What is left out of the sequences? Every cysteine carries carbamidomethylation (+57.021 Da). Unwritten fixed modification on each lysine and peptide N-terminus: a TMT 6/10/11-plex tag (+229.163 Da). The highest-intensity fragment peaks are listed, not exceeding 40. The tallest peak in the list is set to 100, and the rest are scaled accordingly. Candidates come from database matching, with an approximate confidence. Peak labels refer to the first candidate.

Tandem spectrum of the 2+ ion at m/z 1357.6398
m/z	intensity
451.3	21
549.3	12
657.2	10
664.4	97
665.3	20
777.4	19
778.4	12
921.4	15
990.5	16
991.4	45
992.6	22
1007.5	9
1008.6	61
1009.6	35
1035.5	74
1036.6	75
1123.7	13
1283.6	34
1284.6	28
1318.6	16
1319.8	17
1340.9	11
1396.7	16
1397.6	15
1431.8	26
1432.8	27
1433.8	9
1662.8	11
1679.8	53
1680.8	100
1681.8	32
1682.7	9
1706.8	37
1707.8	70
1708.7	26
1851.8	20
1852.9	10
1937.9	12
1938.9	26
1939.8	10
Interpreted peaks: 451.3 = y(3), 549.3 = b(3) or y(4)-NH3, 664.4 = b(4), 665.3 = b(4) iso1, 777.4 = b(5), 778.4 = b(5) iso1, 921.4 = b(7), 990.5 = y(8)-H2O, 1007.5 = a(8), 1008.6 = y(8), 1009.6 = y(8) iso1, 1035.5 = b(8), 1123.7 = y(9), 1283.6 = y(10), 1284.6 = y(10) iso1, 1318.6 = b(10), 1396.7 = y(11), 1397.6 = y(11) iso1, 1431.8 = b(11), 1432.8 = b(11) iso1, 1662.8 = y(13)-NH3, 1679.8 = y(13), 1706.8 = b(13), 1937.9 = y(16)
Sequence: DGFDISGNPWICDQNLSDLYR
Est. probability: 99%
Chemical formula: C116[13C]4H177N30[15N]O39S
Calculated monoisotopic mass: 2713.2645 Da
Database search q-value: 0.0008
Protein match: Leucine-rich alpha-2-glycoprotein (LRG1, P02750)
Observed mass: 2713.265 Da
Residues whose order the peaks leave open: D1-D4, S6-G7, P9-W10, Q14-D18, L19-R21

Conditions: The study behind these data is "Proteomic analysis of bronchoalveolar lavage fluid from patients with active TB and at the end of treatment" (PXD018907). Sample from Homo sapiens. Sample conditions: material: bronchoalveolar lavage fluid supernatant; mixed groups: active TB pretreatment and end of treatment in one TMT set; extract: albumin and IgG depleted, C18 StageTip fractionated peptides; fraction: fraction 4. Peptides were generated by digestion with trypsin. Instrument and fragmentation method: Orbitrap Fusion Lumos, CID. Fragment m/z values are accurate only to about 0.5.